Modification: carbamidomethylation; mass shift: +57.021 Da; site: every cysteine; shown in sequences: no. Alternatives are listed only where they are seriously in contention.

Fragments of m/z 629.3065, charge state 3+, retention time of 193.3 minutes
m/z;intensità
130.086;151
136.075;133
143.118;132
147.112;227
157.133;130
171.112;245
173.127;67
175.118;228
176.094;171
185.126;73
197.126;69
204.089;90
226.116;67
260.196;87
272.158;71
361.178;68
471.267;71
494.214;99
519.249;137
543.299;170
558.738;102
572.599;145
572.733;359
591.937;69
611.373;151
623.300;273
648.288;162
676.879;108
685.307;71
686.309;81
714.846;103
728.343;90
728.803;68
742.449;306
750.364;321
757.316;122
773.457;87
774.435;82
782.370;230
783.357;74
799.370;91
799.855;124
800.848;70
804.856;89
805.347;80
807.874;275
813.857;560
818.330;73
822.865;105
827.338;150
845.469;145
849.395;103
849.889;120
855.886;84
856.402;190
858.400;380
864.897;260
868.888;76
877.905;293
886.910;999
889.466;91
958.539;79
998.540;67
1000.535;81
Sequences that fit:
- LGTDAGMLAFEPATVNIK with a calcium ion in place of two protons (+37.947 Da); the site is not settled | 40%
Peak labels: 130.09: y1-NH3, 143.12: a2, 147.11: y1, 157.13: int LA-CO, 171.11: b2, 185.13: int LA, 260.20: y2, 272.16: b3, 572.60: y16 3+, 623.30: parent-H2O 3+, 714.85: y13 2+, 742.45: y7, 750.36: y14 2+, 799.37: y15-NH3 2+, 807.87: y15 2+, 849.40: y16-H2O 2+, 849.89: y16-NH3 2+, 858.40: y16 2+, 877.91: y17-H2O 2+, 886.91: y17 2+

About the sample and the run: Sample conditions: organism: Synechococcus; treatment: cyanophage infection. Digestion: trypsin. Fragment spectra were generated by HCD and measured on Q Exactive.